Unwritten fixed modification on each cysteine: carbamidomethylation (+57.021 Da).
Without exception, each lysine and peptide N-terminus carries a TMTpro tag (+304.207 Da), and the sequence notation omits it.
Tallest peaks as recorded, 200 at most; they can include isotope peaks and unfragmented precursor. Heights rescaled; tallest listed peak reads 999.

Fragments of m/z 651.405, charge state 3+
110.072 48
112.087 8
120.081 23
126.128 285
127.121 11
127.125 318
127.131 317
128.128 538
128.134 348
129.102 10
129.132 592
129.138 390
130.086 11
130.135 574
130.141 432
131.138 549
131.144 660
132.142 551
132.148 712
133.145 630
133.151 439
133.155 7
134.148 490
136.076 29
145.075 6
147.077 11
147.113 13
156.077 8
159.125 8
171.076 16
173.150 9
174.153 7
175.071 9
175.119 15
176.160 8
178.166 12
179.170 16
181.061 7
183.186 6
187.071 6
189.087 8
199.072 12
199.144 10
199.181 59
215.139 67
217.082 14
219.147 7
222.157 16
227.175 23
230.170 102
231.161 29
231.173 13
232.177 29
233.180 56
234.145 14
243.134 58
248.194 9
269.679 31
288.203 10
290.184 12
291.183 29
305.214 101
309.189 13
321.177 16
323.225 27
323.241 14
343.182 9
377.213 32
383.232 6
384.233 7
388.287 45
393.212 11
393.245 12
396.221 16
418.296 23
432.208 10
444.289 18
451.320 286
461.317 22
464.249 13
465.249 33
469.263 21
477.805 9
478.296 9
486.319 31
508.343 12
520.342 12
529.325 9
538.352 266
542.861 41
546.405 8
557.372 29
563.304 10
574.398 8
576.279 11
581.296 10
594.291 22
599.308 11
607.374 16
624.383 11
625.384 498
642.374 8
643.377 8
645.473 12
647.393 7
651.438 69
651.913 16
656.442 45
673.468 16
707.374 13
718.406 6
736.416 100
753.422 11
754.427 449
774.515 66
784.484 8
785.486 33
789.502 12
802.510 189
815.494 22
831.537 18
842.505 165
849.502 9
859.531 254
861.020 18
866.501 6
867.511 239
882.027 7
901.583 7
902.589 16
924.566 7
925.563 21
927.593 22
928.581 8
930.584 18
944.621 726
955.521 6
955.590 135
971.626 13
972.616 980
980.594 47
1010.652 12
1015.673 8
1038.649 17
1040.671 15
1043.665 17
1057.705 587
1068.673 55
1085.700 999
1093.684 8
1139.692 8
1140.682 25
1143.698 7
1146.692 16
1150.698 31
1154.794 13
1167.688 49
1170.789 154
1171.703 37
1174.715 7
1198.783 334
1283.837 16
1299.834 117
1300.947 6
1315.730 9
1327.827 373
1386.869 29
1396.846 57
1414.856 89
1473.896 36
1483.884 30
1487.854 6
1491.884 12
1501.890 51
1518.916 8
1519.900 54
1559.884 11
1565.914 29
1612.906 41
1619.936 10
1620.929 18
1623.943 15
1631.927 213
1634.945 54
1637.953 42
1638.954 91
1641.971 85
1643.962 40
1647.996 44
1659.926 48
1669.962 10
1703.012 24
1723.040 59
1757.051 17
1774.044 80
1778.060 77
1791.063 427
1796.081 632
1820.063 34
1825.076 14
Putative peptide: RLVEGLIIESSK [99%]
Elemental formula: C75[13C]14H156N18[15N]4O25; Precursor neutral mass: 1951.193 Da
Fragment matches:
ion	m/z
Imm-R-NH3	112.09
reporter ion	126.13
reporter ion	127.12
reporter ion	127.13
reporter ion	127.13
reporter ion	128.13
reporter ion	128.13
reporter ion	129.13
reporter ion	129.14
reporter ion	130.14
reporter ion	130.14
reporter ion	131.14
reporter ion	131.14
reporter ion	132.14
reporter ion	132.15
reporter ion	133.15
reporter ion	133.15
reporter ion	133.16
reporter ion	134.15
int. SS-CO	147.08
int. SS	175.07
int. EG	187.07
int. ES-CO	189.09
int. ES-H2O	199.07
int. LI-CO	199.18
int. IE-CO	215.14
int. ES	217.08
int. LI	227.18
b1 2+	231.16
int. IE	243.13
y2 2+	269.68
whole tag	305.21
b4-NH3 2+	393.25
y1	451.32
b1	461.32
b6-H2O 2+	477.81
b6-NH3 2+	478.30
y2-H2O	520.34
y2	538.35
a2	546.41
b2-NH3	557.37
b2	574.40
y3-H2O	607.37
y3	625.38
a3	645.47
b3-NH3	656.44
b3	673.47
y4-H2O	736.42
y4	754.43
a4	774.52
b4-NH3	785.49
b4	802.51
a5	831.54
b5-NH3	842.51
y5-H2O	849.50
b5	859.53
y5	867.51
a6	944.62
b6-NH3	955.59
b6	972.62
y6	980.59
a7	1057.71
b7-NH3	1068.67
b7	1085.70
y7	1093.68
y8	1150.70
a8	1170.79
b8	1198.78
a9	1299.83
b9	1327.83
a10	1386.87
b10-H2O	1396.85
b10	1414.86
y11-H2O	1473.90
b11-H2O	1483.88
y11	1491.88
b11	1501.89

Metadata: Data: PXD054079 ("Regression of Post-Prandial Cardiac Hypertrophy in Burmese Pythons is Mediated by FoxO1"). The sample was prepared from Python bivittatus. The digestion used trypsin. Instrument used: Q Exactive HF-X. These are deconvoluted peaks, so an ion of higher charge, the precursor included, can appear at its 1+ m/z.